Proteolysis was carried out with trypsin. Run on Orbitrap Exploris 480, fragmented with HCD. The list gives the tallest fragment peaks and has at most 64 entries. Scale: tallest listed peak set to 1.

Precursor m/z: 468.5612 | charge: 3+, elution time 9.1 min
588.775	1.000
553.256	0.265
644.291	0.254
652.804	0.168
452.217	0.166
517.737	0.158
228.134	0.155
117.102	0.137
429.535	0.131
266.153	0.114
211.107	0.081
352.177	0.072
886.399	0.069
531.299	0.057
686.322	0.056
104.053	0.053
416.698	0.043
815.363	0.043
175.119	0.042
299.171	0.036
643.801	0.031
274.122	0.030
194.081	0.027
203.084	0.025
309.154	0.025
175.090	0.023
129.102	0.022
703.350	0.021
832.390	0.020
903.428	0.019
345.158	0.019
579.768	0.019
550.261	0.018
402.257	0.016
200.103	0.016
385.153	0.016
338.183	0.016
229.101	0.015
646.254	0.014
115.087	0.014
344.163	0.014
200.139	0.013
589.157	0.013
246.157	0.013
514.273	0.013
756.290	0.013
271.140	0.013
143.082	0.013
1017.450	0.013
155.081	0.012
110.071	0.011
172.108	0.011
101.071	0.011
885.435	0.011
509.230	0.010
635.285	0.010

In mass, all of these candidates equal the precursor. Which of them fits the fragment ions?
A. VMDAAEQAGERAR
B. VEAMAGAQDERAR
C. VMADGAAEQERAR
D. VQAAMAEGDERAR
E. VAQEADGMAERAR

It's D: VQAAMAEGDERAR. Matched b and y ions per candidate: 7 for A, 7 for B, 7 for C, 18 for D and 9 for E.

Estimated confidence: 99%
What each peak is: 101.071: Q immonium; 104.053: M immonium; 115.087: int. AA-CO; 143.082: int. AA; 172.108: int. QA-CO; 175.090: int. AM-CO; 175.119: y1; 200.103: int. QA; 200.139: a2; 203.084: int. AM; 211.107: b2-NH3; 228.134: b2; 246.157: y2; 266.153: y4 2+; 271.140: int. QAA; 274.122: int. AAM; 299.171: b3; 345.158: int. AAMA; 352.177: y6 2+; 402.257: y3; 416.698: y7 2+; 452.217: y8 2+; 514.273: y4-NH3; 517.737: y9 2+; 531.299: y4; 553.256: y10 2+; 579.768: b11 2+; 588.775: y11 2+; 643.801: y12-H2O 2+; 644.291: y12-NH3 2+; 652.804: y12 2+; 686.322: y6-NH3; 703.350: y6; 815.363: y7-NH3; 832.390: y7; 886.399: y8-NH3; 903.428: y8; 1017.450: y9-NH3